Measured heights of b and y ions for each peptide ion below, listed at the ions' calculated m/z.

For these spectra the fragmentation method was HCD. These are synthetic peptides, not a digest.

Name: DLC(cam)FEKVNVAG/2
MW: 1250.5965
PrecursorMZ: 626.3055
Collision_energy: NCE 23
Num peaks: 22
147.076 579 y2
229.118 310 b2
246.145 190 y3
360.188 50 y4
389.149 589 b3
446.715 20 b7++
459.256 30 y5
503.737 889 b8++
512.250 579 y9++
536.217 80 b4
553.271 999 b9++
568.792 20 y10++
587.351 150 y6
588.790 320 b10++
665.260 190 b5
716.394 250 y7
793.355 30 b6
863.462 460 y8
892.423 180 b7
1006.466 649 b8
1023.493 250 y9
1105.535 420 b9

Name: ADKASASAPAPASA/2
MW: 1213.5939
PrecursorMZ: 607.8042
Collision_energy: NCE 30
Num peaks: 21
177.087 280 y2
248.124 40 y3
315.166 30 b3
345.177 999 y4
386.203 60 b4
400.201 40 b9++
416.214 50 y5
435.719 70 b10++
473.235 60 b5
484.246 130 b11++
513.267 260 y6
519.764 40 b12++
544.273 90 b6
563.280 20 b13++
584.304 90 y7
631.305 90 b7
702.342 280 b8
799.394 60 b9
870.432 639 b10
967.484 30 b11
1038.521 120 b12

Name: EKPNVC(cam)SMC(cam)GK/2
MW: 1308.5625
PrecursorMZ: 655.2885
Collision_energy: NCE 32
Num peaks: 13
147.113 40 y1
204.134 80 y2
258.145 40 b2
364.165 140 y3
495.205 70 y4
526.720 659 y9++
568.309 10 b5
582.237 170 y5
590.767 100 y10++
742.268 330 y6
841.336 220 y7
955.379 190 y8
1052.432 999 y9

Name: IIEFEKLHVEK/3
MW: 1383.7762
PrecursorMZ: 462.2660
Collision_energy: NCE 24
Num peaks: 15
147.113 40 y1
227.175 160 b2
276.155 40 y2
356.218 20 b3
375.224 30 y3
377.235 20 y6++
441.756 40 y7++
512.283 30 y4
515.290 170 y8++
579.811 999 y9++
625.367 40 y5
636.353 500 y10++
753.462 30 y6
882.504 40 y7
1029.573 20 y8

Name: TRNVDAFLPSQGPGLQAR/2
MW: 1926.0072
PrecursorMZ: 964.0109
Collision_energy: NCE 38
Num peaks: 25
175.119 490 y1
246.156 90 y2
258.156 200 b2
372.199 150 b3
374.215 70 y3
471.267 80 b4
586.294 999 b5
641.373 80 y6
657.331 120 b6
698.394 180 y7
777.407 90 b15++
804.400 230 b7
826.453 60 y8
913.485 70 y9
917.484 310 b8
1010.538 679 y10
1101.569 60 b10
1123.622 180 y11
1229.627 120 b11
1270.690 90 y12
1286.649 70 b12
1341.727 350 y13
1440.723 50 b14
1456.754 60 y14
1555.823 70 y15